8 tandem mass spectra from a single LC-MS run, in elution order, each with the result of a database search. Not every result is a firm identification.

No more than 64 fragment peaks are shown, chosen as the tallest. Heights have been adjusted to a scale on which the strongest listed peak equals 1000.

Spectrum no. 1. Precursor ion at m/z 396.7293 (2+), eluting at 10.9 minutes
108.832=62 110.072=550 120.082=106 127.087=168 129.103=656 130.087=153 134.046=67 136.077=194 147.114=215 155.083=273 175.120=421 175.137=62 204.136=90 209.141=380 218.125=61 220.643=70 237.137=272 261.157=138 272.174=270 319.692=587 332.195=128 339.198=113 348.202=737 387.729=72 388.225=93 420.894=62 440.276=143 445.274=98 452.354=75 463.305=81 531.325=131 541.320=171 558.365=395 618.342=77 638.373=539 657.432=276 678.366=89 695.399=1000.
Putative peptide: PGPTHKR, probability 0.98
Elemental formula: C34H57N13O9; Calculated monoisotopic mass: 791.4402 Da; Intensity explained: 54%
Matched peaks:
  110.072 imm H
  127.087 a2
  155.083 b2
  175.120 y1
  319.692 y5^2+
  339.198 y6-H2O^2+
  348.202 y6^2+
  387.729 prec-H2O^2+
  440.276 y3
  541.320 y4
  618.342 b6
  638.373 y5
  678.366 y6-NH3
  695.399 y6

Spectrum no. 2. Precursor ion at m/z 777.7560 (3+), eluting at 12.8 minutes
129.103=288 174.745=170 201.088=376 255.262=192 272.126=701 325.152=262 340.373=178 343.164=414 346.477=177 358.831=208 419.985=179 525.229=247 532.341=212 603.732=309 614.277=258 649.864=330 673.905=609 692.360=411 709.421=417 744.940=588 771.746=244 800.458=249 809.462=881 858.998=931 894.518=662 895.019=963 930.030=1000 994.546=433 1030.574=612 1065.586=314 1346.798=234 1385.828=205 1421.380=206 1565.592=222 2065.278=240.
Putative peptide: EAAAEAAVEAAPADKPARPAKPAK with an M+1 precursor, probability 0.90
Elemental formula: C101H168N30O33; Calculated monoisotopic mass: 2329.2390 Da; Intensity explained: 74%
Matched peaks:
  129.103 y1-H2O
  201.088 b2
  272.126 b3
  325.152 b4-H2O
  343.164 b4
  525.229 b6-H2O
  532.341 y10^2+
  614.277 b7
  673.905 y13^2+
  709.421 y14^2+
  744.940 y15^2+
  771.746 prec-NH3^3+
  800.458 y16-H2O^2+
  809.462 y16^2+
  858.998 y17^2+
  894.518 y18^2+
  895.019 y18^2+ isotope
  930.030 y19^2+
  994.546 y20^2+
  1065.586 y22^2+
  1346.798 y13

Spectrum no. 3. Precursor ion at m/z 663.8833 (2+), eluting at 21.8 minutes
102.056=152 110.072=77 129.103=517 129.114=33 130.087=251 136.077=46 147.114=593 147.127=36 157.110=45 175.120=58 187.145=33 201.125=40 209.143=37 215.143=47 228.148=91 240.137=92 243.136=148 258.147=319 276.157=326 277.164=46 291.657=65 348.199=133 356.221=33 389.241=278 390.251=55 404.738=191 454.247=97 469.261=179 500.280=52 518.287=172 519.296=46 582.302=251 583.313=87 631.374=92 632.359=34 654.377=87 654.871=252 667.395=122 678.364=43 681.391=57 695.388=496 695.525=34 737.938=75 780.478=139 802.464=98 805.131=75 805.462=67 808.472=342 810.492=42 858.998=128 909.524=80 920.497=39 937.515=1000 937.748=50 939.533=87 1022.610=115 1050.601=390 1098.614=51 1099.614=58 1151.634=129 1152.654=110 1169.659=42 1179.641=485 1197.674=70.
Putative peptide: RAPEQIIELEK with an M+1 precursor, probability 0.99
Elemental formula: C58H100N16O19; Calculated monoisotopic mass: 1324.7351 Da; Intensity explained: 83%
Matched peaks:
  102.056 imm E
  129.103 y1-H2O
  129.114 a1
  130.087 y1-NH3
  147.114 y1
  215.143 internal-IE-CO
  228.148 b2
  243.136 internal-IE
  258.147 y2-H2O
  276.157 y2
  291.657 b5^2+
  348.199 b6^2+
  356.221 internal-IIE
  389.241 y3
  404.738 b7^2+
  454.247 b4
  469.261 b8^2+
  500.280 y4-H2O
  518.287 y4
  582.302 b5
  631.374 y5
  654.377 prec-H2O^2+
  654.871 prec-NH3^2+
  667.395 a6
  678.364 b6-NH3
  695.388 b6
  780.478 a7
  808.472 b7
  909.524 a8
  920.497 b8-NH3
  937.515 b8
  1022.610 a9
  1050.601 b9
  1098.614 y9
  1099.614 y9 isotope
  1151.634 y10-H2O
  1169.659 y10
  1179.641 b10

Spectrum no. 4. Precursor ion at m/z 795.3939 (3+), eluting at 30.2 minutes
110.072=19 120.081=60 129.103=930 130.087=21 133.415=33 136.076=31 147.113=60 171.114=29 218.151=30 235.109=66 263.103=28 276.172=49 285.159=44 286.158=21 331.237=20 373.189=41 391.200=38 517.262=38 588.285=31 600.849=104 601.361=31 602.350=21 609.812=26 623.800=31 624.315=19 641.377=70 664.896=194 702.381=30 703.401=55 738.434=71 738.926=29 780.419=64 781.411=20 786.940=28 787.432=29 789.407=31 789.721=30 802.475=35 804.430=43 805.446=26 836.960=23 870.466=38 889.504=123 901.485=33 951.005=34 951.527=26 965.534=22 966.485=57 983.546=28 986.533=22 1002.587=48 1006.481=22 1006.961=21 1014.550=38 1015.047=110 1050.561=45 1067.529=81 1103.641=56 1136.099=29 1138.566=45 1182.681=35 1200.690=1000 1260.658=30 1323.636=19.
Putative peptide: VRD[Dehydrated]GKDGFGFNAATGEYEDLIK, probability 0.20 / VRDGKD[Dehydrated]GFGFNAATGEYEDLIK, probability 0.20
Matched peaks for the first candidate:
  120.081 imm F
  129.103 y1-H2O
  130.087 y1-NH3
  136.076 imm Y
  147.113 y1
  588.285 b11^2+
  623.800 b12^2+
  780.419 y6
  789.721 prec-NH3^3+
  966.485 y8
  1067.529 y9
  1138.566 y10
  1323.636 y12

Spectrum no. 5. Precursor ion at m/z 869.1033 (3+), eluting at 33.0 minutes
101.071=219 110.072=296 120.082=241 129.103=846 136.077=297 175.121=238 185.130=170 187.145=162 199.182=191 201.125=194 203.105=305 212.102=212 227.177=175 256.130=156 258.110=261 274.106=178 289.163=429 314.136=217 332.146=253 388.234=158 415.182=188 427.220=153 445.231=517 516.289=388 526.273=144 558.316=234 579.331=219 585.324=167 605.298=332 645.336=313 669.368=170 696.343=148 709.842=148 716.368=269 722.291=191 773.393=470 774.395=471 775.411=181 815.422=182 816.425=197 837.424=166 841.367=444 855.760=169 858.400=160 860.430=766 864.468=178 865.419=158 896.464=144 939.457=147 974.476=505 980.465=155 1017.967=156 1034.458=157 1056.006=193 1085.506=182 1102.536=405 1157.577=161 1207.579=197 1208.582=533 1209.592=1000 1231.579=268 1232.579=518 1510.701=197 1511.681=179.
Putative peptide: TTELIQEITASSVEQNSGAEQVNR with an M+1 precursor, probability 0.99
Elemental formula: C106H178N32O44; Calculated monoisotopic mass: 2603.2675 Da; Intensity explained: 45%
Matched peaks:
  101.071 imm Q
  175.121 y1
  203.105 b2
  258.110 internal-GAE
  289.163 y2
  314.136 b3-H2O
  332.146 b3
  388.234 y3
  427.220 b4-H2O
  445.231 b4
  516.289 y4
  558.316 b5
  645.336 y5
  716.368 y6
  773.393 y7
  774.395 y7 isotope
  815.422 b7
  816.425 b7 isotope
  860.430 y8
  974.476 y9
  1085.506 y10-NH3
  1102.536 y10
  1231.579 y11
  1232.579 y11 isotope

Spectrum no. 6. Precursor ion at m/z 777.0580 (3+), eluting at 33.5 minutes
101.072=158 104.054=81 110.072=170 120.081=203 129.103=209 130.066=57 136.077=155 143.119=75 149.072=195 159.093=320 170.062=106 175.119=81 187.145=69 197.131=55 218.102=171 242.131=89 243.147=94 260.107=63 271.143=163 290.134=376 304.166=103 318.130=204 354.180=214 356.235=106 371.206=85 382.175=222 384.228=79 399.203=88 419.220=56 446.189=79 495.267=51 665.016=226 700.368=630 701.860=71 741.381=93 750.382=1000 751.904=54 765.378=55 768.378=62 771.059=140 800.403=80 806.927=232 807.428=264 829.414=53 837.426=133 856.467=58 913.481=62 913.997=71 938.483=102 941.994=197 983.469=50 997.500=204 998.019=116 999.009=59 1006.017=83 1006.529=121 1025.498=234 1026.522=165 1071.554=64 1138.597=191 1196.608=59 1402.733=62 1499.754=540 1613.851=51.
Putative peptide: WMQGGGVIPTYLSTHPGLEER with an M+1 precursor, probability 0.99
Elemental formula: C104H158N28O31S; Calculated monoisotopic mass: 2327.1369 Da; Intensity explained: 66%
Matched peaks:
  101.072 imm Q
  104.054 imm M
  110.072 imm H
  136.077 imm Y
  159.093 imm W
  175.119 y1
  260.107 internal-MQ
  271.143 internal-GGGV
  290.134 a2
  304.166 y2
  318.130 b2
  419.220 y7^2+
  446.189 b3
  700.368 y6
  701.860 y12^2+
  741.381 y13-H2O^2+
  750.382 y13^2+
  771.059 prec-NH3^3+
  806.927 y14^2+
  807.428 y14^2+ isotope
  829.414 b8
  837.426 y7
  856.467 y15^2+
  913.481 y17^2+
  938.483 y8
  941.994 y18^2+
  997.500 y19-NH3^2+
  1006.017 y19^2+
  1025.498 y9
  1071.554 y20^2+
  1138.597 y10
  1402.733 y12
  1499.754 y13

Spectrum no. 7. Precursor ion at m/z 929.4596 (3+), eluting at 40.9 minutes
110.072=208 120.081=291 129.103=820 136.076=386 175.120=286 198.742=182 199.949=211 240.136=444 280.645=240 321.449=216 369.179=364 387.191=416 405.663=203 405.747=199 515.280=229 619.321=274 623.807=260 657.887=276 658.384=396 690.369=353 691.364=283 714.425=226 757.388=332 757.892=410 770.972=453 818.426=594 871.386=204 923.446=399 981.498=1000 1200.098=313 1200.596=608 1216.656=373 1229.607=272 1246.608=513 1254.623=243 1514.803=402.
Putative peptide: EKEPETLKYWADNSIYQAMLEAR with an M+1 precursor, probability 0.75 / EKEPETLKYWADN[Deamidated]SIYQAMLEAR, probability 0.15
Matched peaks for the first candidate:
  136.076 imm Y
  175.120 y1
  240.136 b2-H2O
  369.179 b3-H2O
  387.191 b3
  690.369 y6
  818.426 y7
  923.446 prec-NH3^3+
  981.498 y8
  1200.098 y20^2+
  1200.596 y20^2+ isotope

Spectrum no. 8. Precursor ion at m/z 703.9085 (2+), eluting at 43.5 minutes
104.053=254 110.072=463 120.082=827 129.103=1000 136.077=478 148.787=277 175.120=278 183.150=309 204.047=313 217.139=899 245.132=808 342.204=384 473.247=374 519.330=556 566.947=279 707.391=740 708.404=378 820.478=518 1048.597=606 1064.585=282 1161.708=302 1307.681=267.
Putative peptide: MLLDLLGMPFKK with an M+1 precursor, probability 0.99
Elemental formula: C66H112N14O15S2; Calculated monoisotopic mass: 1404.7873 Da; Intensity explained: 66%
Matched peaks:
  104.053 imm M
  120.082 imm F
  129.103 y1-H2O
  217.139 a2
  245.132 b2
  342.204 internal-LLD
  473.247 b4
  519.330 y4
  707.391 y6
  820.478 y7
  1048.597 y9

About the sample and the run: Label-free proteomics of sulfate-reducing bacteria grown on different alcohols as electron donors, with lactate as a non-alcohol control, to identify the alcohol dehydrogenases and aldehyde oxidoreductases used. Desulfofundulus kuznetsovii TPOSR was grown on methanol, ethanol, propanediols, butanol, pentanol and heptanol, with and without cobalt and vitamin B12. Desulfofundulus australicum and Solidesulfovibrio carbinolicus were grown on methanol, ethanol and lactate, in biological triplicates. Experimental condition: material: cells; genotype: wild type; treatment: electron donor: methanol; dose: 20 mM; medium: sulfate basal medium with cobalt and vitamin B12; time: mid-exponential phase. The digestion used trypsin. The measurements used Orbitrap Exploris 480 as the mass spectrometer and HCD for fragmentation.